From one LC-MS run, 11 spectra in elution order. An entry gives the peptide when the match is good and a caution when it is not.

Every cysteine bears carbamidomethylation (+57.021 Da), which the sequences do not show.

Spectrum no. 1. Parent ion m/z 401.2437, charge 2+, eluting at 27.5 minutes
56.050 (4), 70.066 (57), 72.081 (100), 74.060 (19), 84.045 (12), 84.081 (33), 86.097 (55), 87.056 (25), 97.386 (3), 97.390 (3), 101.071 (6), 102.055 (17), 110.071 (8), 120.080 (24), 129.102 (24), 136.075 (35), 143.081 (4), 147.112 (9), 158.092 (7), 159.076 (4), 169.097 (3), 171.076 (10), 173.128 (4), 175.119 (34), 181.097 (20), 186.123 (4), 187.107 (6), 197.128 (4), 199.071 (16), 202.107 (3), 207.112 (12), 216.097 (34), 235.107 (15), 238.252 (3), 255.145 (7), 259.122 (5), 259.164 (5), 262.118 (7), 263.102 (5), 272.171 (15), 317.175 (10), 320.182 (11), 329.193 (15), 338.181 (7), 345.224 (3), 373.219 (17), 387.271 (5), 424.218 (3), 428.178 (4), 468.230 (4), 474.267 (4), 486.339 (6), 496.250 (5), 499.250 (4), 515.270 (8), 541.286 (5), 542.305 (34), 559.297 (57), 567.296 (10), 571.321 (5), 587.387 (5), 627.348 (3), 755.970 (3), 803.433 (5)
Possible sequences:
1) TLTITPR 35%
Fragment annotation: 70.066 Imm-P, 74.060 a1, 86.097 Imm-L/I, 158.092 y1-NH3, 175.119 y1, 197.128 b2-H2O, 255.145 y2-NH3, 272.171 y2, 373.219 y3

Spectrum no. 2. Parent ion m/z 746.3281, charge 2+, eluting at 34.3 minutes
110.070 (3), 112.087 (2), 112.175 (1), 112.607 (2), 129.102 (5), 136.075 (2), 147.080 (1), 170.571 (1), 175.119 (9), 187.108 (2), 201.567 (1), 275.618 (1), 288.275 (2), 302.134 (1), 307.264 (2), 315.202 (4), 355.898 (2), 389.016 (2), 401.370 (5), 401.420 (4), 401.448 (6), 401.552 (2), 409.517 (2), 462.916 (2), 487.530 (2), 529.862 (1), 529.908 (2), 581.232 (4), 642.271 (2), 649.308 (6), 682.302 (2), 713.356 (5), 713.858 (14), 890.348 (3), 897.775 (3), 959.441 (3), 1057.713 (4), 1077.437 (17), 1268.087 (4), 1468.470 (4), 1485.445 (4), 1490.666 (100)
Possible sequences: none found

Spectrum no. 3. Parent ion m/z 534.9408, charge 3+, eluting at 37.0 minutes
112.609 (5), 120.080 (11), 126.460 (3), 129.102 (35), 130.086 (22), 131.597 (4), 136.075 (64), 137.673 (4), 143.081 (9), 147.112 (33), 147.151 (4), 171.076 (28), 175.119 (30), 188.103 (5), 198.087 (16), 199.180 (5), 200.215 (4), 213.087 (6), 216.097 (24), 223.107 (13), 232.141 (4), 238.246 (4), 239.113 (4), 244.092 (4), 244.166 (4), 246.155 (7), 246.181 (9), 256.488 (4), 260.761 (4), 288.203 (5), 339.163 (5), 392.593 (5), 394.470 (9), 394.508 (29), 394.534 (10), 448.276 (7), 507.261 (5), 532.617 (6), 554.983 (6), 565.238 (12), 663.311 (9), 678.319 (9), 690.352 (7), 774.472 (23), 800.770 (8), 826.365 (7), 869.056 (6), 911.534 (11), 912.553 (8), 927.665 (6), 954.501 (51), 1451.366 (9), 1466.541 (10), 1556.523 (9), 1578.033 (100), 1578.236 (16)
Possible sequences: no reliable match

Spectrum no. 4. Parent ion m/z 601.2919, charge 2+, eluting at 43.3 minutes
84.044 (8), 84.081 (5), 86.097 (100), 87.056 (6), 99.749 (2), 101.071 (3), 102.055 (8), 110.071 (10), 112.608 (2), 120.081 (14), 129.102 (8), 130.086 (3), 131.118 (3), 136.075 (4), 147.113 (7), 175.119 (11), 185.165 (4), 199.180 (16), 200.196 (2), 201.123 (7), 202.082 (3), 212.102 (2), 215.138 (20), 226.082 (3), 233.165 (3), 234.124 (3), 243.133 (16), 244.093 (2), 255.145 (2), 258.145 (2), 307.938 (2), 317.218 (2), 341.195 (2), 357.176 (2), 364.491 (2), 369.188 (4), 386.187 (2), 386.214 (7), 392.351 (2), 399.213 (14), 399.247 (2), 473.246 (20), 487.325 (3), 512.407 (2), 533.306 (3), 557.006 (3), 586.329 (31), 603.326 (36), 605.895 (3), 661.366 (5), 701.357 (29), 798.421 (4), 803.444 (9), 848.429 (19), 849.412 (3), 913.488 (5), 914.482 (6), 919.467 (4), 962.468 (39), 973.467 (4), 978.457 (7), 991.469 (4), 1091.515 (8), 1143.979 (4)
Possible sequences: no confident match

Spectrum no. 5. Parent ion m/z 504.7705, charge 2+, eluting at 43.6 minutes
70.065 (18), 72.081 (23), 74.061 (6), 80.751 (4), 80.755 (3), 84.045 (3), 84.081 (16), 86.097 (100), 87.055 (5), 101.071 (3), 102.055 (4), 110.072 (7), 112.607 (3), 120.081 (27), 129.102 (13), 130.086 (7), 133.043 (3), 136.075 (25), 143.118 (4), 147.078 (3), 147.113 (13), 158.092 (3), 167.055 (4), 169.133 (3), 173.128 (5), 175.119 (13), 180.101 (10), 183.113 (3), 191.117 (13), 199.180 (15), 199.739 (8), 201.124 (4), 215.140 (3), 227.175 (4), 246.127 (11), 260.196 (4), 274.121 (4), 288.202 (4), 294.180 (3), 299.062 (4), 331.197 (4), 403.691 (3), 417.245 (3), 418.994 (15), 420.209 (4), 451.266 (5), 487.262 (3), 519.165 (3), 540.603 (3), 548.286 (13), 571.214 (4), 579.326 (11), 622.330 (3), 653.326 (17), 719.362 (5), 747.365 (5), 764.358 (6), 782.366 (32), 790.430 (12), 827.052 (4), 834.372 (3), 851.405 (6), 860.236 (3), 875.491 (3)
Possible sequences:
1) LLESDLYR 45%
Fragment annotation: 84.045 Imm-E-H2O, 86.097 Imm-L/I, 102.055 Imm-E, 136.075 Imm-Y, 158.092 y1-NH3, 175.119 y1, 199.180 a2, 227.175 b2, 451.266 y3, 548.286 y4-H2O, 653.326 y5, 764.358 y6-H2O, 782.366 y6

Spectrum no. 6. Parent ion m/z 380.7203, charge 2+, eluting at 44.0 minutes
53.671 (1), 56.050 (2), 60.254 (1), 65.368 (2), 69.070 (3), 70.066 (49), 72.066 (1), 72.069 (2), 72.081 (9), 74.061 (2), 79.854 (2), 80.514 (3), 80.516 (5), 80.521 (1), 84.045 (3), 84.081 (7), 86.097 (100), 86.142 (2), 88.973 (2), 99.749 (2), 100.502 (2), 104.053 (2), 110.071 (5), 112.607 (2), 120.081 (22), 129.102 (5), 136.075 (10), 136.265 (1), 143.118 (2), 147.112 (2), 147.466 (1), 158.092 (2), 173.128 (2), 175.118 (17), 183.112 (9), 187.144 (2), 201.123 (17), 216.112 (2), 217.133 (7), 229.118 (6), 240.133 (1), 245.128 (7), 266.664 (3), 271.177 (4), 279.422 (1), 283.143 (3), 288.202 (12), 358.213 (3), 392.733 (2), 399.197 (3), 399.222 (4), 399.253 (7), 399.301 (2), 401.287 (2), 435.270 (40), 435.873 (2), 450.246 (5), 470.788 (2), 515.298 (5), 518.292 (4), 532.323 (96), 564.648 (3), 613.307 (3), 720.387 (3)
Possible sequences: no peptide assigned

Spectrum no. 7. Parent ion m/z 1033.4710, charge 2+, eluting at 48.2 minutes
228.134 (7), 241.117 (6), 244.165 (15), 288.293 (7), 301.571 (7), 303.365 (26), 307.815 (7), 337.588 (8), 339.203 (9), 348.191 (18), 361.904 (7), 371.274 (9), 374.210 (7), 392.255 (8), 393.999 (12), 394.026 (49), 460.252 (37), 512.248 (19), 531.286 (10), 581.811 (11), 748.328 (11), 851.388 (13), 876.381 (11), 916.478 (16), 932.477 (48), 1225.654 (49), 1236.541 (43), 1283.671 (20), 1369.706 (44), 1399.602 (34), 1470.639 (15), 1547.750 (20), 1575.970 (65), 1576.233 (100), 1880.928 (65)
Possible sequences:
1) LAYFTAYGTTTSNNNDGQK 90%
Fragment annotation: 348.191 b3, 876.381 y8, 1236.541 y12, 1399.602 y13, 1470.639 y14

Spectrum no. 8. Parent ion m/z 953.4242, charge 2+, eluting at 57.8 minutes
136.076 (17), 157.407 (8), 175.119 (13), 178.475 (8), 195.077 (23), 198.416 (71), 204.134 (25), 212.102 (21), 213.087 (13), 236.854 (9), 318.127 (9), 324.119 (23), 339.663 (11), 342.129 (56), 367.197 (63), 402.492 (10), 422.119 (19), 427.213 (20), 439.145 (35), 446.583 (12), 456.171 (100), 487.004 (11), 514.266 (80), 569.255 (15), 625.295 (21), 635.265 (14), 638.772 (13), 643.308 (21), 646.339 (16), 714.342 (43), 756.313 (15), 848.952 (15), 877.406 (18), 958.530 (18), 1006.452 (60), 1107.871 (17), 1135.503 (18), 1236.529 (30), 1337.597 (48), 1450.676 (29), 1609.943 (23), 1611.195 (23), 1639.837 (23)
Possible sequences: none found

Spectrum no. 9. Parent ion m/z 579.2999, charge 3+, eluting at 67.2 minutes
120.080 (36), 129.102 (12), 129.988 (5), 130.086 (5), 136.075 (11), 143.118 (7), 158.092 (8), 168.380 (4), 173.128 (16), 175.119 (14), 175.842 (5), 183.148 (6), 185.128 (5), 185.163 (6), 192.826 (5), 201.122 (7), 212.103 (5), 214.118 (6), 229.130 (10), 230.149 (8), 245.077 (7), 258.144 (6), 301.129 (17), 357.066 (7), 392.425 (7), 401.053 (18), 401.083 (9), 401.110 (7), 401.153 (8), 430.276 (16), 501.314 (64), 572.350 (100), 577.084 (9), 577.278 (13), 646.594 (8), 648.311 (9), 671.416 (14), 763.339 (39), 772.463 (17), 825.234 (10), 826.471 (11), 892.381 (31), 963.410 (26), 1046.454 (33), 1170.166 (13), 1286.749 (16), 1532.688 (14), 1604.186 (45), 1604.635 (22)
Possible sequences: no confident match
Part of the spectrum fits: HYYLADEATVAAAIAR/3 at m/z 578.96, with 175.119 y1, 301.129 b2, 430.276 y4, 501.314 y5, 572.350 y6, 577.278 b4, 648.311 b5, 671.416 y7, 763.339 b6, 772.463 y8, 892.381 b7

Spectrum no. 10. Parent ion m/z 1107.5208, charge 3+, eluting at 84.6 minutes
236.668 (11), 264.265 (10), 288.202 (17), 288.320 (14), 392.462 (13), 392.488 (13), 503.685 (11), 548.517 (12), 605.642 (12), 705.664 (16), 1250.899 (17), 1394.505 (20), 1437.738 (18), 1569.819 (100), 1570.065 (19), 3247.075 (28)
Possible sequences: unknown

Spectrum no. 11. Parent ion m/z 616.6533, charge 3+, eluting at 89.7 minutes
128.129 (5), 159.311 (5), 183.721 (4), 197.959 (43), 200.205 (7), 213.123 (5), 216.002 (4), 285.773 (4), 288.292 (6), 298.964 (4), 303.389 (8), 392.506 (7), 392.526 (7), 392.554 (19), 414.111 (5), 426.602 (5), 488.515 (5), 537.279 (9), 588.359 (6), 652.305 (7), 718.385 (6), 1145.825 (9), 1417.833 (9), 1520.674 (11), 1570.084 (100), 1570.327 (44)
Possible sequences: no reliable match

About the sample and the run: The specimen is from Schistosoma mansoni. Experimental condition: material: esophageal fragment of adult worm; time: adult, 45 days after mouse infection. Protein cleavage by trypsin. Spectra were acquired on Q Exactive HF.